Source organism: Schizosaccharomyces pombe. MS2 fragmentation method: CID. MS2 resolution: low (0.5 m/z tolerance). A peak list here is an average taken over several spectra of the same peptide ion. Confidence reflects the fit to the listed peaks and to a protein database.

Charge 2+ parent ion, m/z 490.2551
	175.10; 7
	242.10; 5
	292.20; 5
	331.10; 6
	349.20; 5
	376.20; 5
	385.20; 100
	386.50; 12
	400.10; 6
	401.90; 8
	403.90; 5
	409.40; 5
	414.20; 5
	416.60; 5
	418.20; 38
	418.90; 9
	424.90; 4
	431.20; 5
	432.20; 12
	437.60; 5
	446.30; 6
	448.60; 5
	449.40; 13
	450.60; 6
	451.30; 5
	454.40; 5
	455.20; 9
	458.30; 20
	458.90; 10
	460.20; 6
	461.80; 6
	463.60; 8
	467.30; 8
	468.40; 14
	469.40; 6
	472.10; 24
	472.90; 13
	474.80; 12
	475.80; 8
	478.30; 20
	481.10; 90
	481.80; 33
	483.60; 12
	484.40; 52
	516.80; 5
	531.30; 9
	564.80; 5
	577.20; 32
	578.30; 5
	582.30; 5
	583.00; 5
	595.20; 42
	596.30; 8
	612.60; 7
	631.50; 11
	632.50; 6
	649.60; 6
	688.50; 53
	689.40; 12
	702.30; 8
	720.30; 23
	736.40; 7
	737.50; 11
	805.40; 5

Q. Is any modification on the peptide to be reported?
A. The answer is yes: oxidation on M3.

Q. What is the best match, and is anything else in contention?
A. SGM[Oxidation]GFVPLR
Probability: 99%

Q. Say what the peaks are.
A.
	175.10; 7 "y1"
	242.10; 5 "?"
	292.20; 5 "b3"
	331.10; 6 "b4-H2O"
	349.20; 5 "b4"
	376.20; 5 "?"
	385.20; 100 "y3"
	386.50; 12 "?"
	400.10; 6 "?"
	401.90; 8 "?"
	403.90; 5 "?"
	409.40; 5 "?"
	414.20; 5 "?"
	416.60; 5 "?"
	418.20; 38 "y7^2+"
	418.90; 9 "?"
	424.90; 4 "?"
	431.20; 5 "?"
	432.20; 12 "?"
	437.60; 5 "?"
	446.30; 6 "?"
	448.60; 5 "?"
	449.40; 13 "?"
	450.60; 6 "?"
	451.30; 5 "?"
	454.40; 5 "?"
	455.20; 9 "?"
	458.30; 20 "?"
	458.90; 10 "?"
	460.20; 6 "?"
	461.80; 6 "?"
	463.60; 8 "?"
	467.30; 8 "?"
	468.40; 14 "?"
	469.40; 6 "?"
	472.10; 24 "?"
	472.90; 13 "?"
	474.80; 12 "?"
	475.80; 8 "?"
	478.30; 20 "b5-H2O"
	481.10; 90 "prec-H2O^2+"
	481.80; 33 "?"
	483.60; 12 "?"
	484.40; 52 "y4"
	516.80; 5 "?"
	531.30; 9 "?"
	564.80; 5 "?"
	577.20; 32 "?"
	578.30; 5 "?"
	582.30; 5 "?"
	583.00; 5 "?"
	595.20; 42 "b6"
	596.30; 8 "b6 isotope"
	612.60; 7 "?"
	631.50; 11 "y5"
	632.50; 6 "y5 isotope"
	649.60; 6 "?"
	688.50; 53 "y6"
	689.40; 12 "y6 isotope"
	702.30; 8 "?"
	720.30; 23 "?"
	736.40; 7 "?"
	737.50; 11 "?"
	805.40; 5 "b8"

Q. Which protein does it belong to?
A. Uncharacterized alpha-1,2-galactosyltransferase C637.06 (SPAC637.06, P78817), residues 274 to 282.

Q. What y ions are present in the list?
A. y1, y3, y4, y5, y6 and y7.

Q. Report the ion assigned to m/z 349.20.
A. For m/z 349.20, the assignment is b4: the first 4 residues (SGMG), charge 1+.